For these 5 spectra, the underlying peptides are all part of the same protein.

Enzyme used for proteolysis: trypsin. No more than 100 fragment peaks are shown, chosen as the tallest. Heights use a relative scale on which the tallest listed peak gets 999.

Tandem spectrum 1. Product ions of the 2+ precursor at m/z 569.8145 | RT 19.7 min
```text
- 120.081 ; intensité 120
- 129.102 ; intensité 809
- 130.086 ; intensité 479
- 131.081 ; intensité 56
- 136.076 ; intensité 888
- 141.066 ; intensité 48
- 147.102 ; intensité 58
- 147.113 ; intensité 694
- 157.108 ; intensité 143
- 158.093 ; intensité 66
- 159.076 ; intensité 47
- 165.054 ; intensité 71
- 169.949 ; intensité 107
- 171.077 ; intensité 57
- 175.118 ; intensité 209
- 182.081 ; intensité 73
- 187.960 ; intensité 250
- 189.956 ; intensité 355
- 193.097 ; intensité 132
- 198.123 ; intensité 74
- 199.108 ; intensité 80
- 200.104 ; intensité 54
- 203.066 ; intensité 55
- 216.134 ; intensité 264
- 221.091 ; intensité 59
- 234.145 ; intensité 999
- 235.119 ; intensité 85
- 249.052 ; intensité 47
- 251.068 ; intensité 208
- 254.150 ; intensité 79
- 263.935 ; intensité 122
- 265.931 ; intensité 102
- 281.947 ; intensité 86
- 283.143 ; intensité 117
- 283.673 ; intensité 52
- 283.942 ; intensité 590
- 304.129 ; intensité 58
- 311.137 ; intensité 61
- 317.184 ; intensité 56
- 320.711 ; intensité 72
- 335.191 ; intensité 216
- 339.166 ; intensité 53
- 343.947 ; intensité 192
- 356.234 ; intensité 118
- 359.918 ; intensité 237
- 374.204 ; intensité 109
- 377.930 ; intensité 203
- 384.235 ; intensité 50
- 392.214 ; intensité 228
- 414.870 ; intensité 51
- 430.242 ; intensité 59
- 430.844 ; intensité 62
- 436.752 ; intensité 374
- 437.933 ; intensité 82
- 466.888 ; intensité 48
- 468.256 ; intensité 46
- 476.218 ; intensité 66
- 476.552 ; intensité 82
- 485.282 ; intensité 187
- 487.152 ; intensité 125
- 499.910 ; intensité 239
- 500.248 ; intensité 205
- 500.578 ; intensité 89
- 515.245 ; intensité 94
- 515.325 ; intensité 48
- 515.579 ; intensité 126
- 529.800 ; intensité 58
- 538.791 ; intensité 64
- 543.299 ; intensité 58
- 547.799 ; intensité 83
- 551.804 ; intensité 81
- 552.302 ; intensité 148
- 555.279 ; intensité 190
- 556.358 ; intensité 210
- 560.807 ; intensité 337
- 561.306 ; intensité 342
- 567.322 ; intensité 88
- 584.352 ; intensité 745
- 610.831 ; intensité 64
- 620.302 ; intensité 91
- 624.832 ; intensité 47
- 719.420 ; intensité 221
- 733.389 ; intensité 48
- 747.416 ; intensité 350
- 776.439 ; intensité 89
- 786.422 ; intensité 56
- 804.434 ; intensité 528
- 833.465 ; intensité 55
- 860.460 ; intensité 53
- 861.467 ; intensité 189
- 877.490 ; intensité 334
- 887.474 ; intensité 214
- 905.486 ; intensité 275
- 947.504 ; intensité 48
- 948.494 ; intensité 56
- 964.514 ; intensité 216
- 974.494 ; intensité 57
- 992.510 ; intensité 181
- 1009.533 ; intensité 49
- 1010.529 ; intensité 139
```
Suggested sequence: RQVTVYGTSK - confident, 99%
Peak annotations: y1-18 at 129.10; y1-17 at 130.09; GT-28 internal at 131.08; Imm-Y at 136.08; GT-18 internal at 141.07; y1 at 147.11; GT internal at 159.08; YG-28 internal at 193.10; y2-18 at 216.13; YG internal at 221.09; y2 at 234.15; b5-18^2 at 283.67; y3-18 at 317.18; y3 at 335.19; y4-18 at 374.20; b3 at 384.24; y4 at 392.21; b4-17 at 468.26; b4 at 485.28; y5 at 555.28; a5 at 556.36; p-18^2 at 560.81; p-17^2 at 561.31; b5-17 at 567.32; b5 at 584.35; a6 at 719.42; b6 at 747.42; a7 at 776.44; b7-18 at 786.42; b7 at 804.43; a8 at 877.49; b8-18 at 887.47; b8 at 905.49; y9-18 at 964.51; b9-18 at 974.49; b9 at 992.51

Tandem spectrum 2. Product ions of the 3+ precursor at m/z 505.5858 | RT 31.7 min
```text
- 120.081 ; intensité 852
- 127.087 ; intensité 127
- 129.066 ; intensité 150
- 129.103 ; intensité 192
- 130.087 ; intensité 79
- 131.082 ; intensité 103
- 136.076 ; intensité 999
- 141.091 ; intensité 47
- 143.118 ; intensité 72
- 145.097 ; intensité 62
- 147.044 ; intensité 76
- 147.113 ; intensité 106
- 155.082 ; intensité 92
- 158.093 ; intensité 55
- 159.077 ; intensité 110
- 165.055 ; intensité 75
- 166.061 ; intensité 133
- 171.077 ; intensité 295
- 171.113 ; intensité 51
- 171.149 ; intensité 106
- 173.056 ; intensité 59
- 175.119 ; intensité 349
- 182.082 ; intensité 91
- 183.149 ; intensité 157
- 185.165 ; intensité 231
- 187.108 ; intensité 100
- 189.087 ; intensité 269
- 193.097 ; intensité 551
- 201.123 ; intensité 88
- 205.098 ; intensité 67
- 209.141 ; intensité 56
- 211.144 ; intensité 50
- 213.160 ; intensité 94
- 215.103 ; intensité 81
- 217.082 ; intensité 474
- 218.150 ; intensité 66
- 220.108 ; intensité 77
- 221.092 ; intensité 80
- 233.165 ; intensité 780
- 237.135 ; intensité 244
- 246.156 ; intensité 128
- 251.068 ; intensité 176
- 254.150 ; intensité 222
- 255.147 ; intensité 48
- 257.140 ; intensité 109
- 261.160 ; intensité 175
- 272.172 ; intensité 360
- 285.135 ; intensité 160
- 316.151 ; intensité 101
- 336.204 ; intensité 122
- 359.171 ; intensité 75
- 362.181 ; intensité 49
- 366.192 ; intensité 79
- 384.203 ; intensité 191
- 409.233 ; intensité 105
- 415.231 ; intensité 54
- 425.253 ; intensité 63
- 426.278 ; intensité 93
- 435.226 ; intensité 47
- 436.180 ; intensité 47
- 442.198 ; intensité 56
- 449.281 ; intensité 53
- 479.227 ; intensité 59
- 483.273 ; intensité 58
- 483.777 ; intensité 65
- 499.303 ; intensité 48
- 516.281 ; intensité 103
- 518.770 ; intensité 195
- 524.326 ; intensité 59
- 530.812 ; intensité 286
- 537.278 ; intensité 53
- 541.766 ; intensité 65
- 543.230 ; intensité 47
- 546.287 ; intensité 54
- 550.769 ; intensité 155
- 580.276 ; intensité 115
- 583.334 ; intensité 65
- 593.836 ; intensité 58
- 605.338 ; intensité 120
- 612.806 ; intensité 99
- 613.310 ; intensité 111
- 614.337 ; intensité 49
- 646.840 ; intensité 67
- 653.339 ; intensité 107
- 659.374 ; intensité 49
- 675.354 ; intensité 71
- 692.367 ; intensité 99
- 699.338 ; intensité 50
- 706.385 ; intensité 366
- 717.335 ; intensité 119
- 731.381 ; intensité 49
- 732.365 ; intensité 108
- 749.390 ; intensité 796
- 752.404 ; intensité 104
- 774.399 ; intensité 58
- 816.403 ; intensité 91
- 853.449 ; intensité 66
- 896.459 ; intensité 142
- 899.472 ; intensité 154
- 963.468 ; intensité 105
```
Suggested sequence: TDVVHFVHTNM[Oxidation]AK - confident, 99%
Peak annotations: Imm-F at 120.08; y1-18 at 129.10; y1-17 at 130.09; y1 at 147.11; a2 at 189.09; y2-17 at 201.12; b2 at 217.08; y2 at 218.15; b3 at 316.15; VVH internal at 336.20; y6^2 at 359.17; VHF internal at 384.20; y4-64 at 415.23; y4 at 479.23; VVHF internal at 483.27; y5-64 at 516.28; y9-64^2 at 518.77; y9-18^2 at 541.77; y9^2 at 550.77; y5 at 580.28; y6-64 at 653.34; y6 at 717.34; y7-64 at 752.40; y7 at 816.40; y8-64 at 899.47; y8 at 963.47

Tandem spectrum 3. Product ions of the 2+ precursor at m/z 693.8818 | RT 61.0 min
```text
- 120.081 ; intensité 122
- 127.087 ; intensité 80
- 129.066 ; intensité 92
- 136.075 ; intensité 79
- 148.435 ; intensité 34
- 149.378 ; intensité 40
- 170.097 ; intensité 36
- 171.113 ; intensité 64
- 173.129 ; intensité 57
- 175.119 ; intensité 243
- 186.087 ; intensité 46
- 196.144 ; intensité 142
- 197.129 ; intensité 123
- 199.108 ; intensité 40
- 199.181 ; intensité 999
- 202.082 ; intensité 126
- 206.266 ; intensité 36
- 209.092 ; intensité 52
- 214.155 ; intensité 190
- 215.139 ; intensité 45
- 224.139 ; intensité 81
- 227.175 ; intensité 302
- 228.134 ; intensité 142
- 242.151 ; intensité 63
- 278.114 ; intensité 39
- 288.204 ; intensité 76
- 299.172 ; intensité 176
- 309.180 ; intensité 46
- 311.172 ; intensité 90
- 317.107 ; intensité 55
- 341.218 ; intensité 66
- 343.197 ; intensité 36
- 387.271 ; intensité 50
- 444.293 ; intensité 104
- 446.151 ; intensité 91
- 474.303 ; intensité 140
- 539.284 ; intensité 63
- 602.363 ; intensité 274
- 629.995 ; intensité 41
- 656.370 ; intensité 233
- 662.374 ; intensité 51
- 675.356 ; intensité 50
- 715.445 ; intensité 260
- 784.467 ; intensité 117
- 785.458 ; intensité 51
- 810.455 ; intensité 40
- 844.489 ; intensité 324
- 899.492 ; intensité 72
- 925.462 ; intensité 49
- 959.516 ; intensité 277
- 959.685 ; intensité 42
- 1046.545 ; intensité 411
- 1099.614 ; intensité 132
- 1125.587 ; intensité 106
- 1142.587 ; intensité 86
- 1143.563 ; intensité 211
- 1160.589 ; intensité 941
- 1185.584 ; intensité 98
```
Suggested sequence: IINSDEIQSVIR - confident, 99%
Peak annotations: y1 at 175.12; a2 at 199.18; NS internal at 202.08; IQ-28 internal at 214.16; b2 at 227.18; IN internal at 228.13; IQ internal at 242.15; y2 at 288.20; NSD internal at 317.11; b3 at 341.22; y3 at 387.27; NSDE internal at 446.15; y4 at 474.30; y5 at 602.36; y6 at 715.45; y7 at 844.49; y8 at 959.52; y9 at 1046.55; y10-18 at 1142.59; y10-17 at 1143.56; y10 at 1160.59

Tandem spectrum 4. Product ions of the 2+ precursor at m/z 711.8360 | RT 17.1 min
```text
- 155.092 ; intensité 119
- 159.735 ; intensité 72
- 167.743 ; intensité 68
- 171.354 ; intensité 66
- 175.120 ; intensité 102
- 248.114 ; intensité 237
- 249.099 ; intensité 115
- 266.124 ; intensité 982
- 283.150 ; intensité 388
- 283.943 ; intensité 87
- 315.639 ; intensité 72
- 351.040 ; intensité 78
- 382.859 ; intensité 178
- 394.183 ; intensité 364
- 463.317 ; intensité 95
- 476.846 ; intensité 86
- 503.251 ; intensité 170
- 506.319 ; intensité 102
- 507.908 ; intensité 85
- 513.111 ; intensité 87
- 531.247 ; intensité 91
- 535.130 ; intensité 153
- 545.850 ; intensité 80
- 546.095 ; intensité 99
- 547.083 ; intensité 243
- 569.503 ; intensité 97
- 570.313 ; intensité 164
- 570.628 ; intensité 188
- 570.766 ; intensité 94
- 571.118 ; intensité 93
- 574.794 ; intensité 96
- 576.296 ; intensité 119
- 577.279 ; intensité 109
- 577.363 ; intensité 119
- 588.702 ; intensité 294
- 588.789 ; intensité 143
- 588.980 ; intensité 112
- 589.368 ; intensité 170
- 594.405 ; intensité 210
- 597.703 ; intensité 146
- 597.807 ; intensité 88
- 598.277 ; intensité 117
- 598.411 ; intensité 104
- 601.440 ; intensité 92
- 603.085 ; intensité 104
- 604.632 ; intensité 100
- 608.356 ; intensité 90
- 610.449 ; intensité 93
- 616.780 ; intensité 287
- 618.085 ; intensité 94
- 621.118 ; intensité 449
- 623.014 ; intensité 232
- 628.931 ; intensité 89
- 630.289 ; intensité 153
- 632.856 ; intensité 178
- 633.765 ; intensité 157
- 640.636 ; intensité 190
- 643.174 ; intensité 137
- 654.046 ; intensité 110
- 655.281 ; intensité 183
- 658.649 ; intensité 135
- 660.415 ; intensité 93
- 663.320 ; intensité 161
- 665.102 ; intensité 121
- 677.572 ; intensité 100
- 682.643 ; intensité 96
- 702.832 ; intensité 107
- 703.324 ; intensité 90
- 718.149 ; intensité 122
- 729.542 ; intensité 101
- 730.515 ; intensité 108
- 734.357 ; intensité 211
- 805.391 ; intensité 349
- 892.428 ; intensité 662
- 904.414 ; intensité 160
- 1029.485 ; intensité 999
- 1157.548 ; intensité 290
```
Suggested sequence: AGHQHSAASWGTGR - confident, 99%
Peak annotations: y1 at 175.12; b3-18 at 248.11; b3 at 266.12; b4 at 394.18; a5 at 503.25; b5 at 531.25; y11-17^2 at 570.77; y5 at 576.30; y6 at 663.32; p-18^2 at 702.83; p-17^2 at 703.32; y7 at 734.36; y8 at 805.39; y9 at 892.43; y10 at 1029.49; y11 at 1157.55

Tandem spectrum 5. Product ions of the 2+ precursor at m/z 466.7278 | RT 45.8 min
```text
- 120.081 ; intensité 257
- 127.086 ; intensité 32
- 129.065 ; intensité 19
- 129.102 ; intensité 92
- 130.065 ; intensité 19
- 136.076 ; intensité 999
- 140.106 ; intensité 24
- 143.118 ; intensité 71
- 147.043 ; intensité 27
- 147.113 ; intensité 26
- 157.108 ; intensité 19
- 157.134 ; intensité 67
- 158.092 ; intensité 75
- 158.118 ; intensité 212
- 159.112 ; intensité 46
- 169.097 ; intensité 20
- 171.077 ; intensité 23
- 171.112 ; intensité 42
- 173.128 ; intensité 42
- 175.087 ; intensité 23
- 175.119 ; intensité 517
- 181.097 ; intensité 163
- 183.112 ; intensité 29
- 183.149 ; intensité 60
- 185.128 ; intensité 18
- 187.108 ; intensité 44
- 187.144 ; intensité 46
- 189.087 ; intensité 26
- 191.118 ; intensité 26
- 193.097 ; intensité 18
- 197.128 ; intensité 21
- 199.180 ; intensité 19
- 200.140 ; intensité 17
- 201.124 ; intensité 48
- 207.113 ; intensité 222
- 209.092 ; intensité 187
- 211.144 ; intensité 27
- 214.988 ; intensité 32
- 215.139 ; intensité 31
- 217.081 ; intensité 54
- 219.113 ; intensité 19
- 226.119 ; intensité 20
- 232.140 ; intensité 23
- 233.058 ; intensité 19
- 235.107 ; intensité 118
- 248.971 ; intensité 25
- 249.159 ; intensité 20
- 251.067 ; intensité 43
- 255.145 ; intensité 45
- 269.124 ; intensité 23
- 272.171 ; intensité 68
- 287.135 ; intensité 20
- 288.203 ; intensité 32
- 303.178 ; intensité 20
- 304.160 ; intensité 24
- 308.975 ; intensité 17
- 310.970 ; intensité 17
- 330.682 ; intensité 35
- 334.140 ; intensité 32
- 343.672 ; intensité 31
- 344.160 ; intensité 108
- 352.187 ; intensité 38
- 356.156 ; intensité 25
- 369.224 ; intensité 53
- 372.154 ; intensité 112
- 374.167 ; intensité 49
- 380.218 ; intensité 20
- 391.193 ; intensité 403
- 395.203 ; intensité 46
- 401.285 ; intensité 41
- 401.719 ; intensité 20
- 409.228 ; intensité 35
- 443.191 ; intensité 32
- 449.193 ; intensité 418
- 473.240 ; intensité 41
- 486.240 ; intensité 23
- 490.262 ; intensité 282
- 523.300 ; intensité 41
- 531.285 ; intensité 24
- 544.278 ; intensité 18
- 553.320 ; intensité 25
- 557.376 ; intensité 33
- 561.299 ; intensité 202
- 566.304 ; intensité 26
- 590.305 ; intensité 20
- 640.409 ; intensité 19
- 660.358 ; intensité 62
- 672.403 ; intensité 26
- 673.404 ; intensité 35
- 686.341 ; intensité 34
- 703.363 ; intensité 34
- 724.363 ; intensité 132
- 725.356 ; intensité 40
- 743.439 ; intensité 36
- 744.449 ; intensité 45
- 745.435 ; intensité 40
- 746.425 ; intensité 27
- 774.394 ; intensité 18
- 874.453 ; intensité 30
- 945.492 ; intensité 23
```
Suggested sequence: [Gln->pyro-Glu]-QPYAVSER - confident, 99%
Peak annotations: Imm-Y at 136.08; AV-28 internal at 143.12; y1-18 at 157.11; y1-17 at 158.09; VS-28 internal at 159.11; VS-18 internal at 169.10; AV internal at 171.11; y1 at 175.12; a2 at 181.10; VS internal at 187.11; SE-28 internal at 189.09; YA-28 internal at 207.11; b2 at 209.09; SE internal at 217.08; YA internal at 235.11; y2-17 at 287.14; y2 at 304.16; a3 at 344.16; b3 at 372.15; y3-17 at 374.17; y3 at 391.19; b4 at 443.19; y4-17 at 473.24; y4 at 490.26; y5 at 561.30; y6 at 724.36

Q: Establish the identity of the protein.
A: Ras2 (PTSG_04610, F2U7X6, Salpingoeca rosetta).

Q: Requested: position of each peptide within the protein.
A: RQVTVYGTSK (6-15), TDVVHFVHTNMAK (34-46), QPYAVSER (50-57), AGHQHSAASWGTGR (58-71), IINSDEIQSVIR (299-310).

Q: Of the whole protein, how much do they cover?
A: Coverage by residue: 57 of 372 (15%).